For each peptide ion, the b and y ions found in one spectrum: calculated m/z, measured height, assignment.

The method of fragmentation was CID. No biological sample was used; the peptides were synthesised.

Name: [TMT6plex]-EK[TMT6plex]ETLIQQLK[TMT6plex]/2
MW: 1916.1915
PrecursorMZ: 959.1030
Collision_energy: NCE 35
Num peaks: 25
359.213 6 b(1)
376.276 45 y(1)
489.360 32 y(2)
530.326 7 b(5)²⁺
586.868 11 b(6)²⁺
601.371 2 y(8)²⁺
617.418 31 y(3)
650.897 19 b(7)²⁺
714.927 49 b(8)²⁺
716.471 25 b(2)
745.477 53 y(4)
771.469 17 b(9)²⁺
780.000 100 y(9)²⁺
845.513 47 b(3)
858.561 43 y(5)
946.561 13 b(4)
971.645 15 y(6)
1059.645 56 b(5)
1072.693 45 y(7)
1172.729 67 b(6)
1201.735 20 y(8)
1300.788 42 b(7)
1428.846 41 b(8)
1541.930 42 b(9)
1558.993 15 y(9)

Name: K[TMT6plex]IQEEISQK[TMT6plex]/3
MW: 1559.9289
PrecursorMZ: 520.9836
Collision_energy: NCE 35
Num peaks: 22
252.671 1 y(2)²⁺
296.187 8 y(3)²⁺
300.208 3 b(3)²⁺
352.729 7 y(4)²⁺
364.729 4 b(4)²⁺
376.276 54 y(1)
417.250 10 y(5)²⁺
429.250 42 b(5)²⁺
471.349 17 b(2)
481.771 17 y(6)²⁺
485.792 100 b(6)²⁺
504.334 93 y(2)
529.308 23 b(7)²⁺
545.801 3 y(7)²⁺
591.366 62 y(3)
593.337 52 b(8)²⁺
599.408 6 b(3)
602.343 3 y(8)²⁺
704.450 14 y(4)
728.450 3 b(4)
857.493 10 b(5)
970.577 4 b(6)

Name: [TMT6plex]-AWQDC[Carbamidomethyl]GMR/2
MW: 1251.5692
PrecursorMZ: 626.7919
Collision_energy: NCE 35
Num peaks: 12
301.207 7 b(1)
363.181 1 y(3)
487.287 6 b(2)
523.212 95 y(4)
615.345 6 b(3)
638.238 2 y(5)
730.372 100 b(4)
766.297 5 y(6)
890.403 5 b(5)
947.424 8 b(6)
952.376 14 y(7)
1078.465 10 b(7)

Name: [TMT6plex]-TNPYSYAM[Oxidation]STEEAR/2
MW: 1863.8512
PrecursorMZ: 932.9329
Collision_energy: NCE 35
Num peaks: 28
331.218 22 b(1)
375.199 22 y(3)
445.261 85 b(2)
504.241 12 y(4)
537.232 1 y(9)²⁺
542.314 9 b(3)
580.748 1 y(10)²⁺
605.289 13 y(5)
692.321 35 y(6)
705.377 50 b(4)
710.806 9 y(12)²⁺
767.828 4 y(13)²⁺
792.409 51 b(5)
839.356 15 y(7)
910.393 40 y(8)
955.472 32 b(6)
1026.509 40 b(7)
1073.457 22 y(9)
1160.489 32 y(10)
1173.545 25 b(8)
1260.577 15 b(9)
1323.552 7 y(11)
1361.625 9 b(10)
1420.605 100 y(12)
1490.667 25 b(11)
1534.648 37 y(13)
1619.710 54 b(12)
1690.747 22 b(13)

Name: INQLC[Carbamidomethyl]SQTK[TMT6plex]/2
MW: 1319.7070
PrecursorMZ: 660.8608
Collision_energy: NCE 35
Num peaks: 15
228.134 1 b(2)
356.193 7 b(3)
376.276 9 y(1)
469.277 5 b(4)
477.323 13 y(2)
547.297 9 y(7)²⁺
604.319 5 y(8)²⁺
605.382 5 y(3)
629.308 100 b(5)
692.414 11 y(4)
716.340 2 b(6)
844.398 5 b(7)
852.445 18 y(5)
945.446 4 b(8)
965.529 8 y(6)

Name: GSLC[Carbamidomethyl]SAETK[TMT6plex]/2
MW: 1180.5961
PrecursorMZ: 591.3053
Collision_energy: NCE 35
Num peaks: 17
258.145 7 b(3)
339.205 1 y(4)²⁺
376.276 80 y(1)
382.721 2 y(5)²⁺
418.175 13 b(4)
462.737 33 y(6)²⁺
477.323 100 y(2)
505.208 17 b(5)
519.279 39 y(7)²⁺
562.795 26 y(8)²⁺
576.245 58 b(6)
606.366 76 y(3)
677.403 45 y(4)
705.287 31 b(7)
764.435 55 y(5)
806.335 28 b(8)
924.466 15 y(6)

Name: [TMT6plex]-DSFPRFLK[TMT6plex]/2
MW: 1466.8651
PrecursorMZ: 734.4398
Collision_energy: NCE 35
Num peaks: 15
345.197 3 b(1)
376.276 3 y(1)
432.229 1 b(2)
445.295 2 y(5)²⁺
489.360 2 y(2)
518.829 2 y(6)²⁺
546.806 2 b(7)²⁺
562.345 100 y(7)²⁺
579.298 3 b(3)
636.428 3 y(3)
832.451 1 b(5)
889.582 3 y(5)
1036.651 1 y(6)
1092.604 1 b(7)
1123.682 4 y(7)

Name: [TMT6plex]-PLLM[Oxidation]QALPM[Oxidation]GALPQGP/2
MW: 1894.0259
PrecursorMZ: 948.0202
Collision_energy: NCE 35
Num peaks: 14
398.203 49 y(4)
511.287 9 y(5)
553.391 1 b(3)
639.346 3 y(7)
700.427 2 b(4)
786.381 2 y(8)
828.485 2 b(5)
883.434 70 y(9)
899.522 18 b(6)
996.518 6 y(10)
1012.606 84 b(7)
1256.694 5 b(9)
1384.753 13 b(11)
1497.837 100 b(12)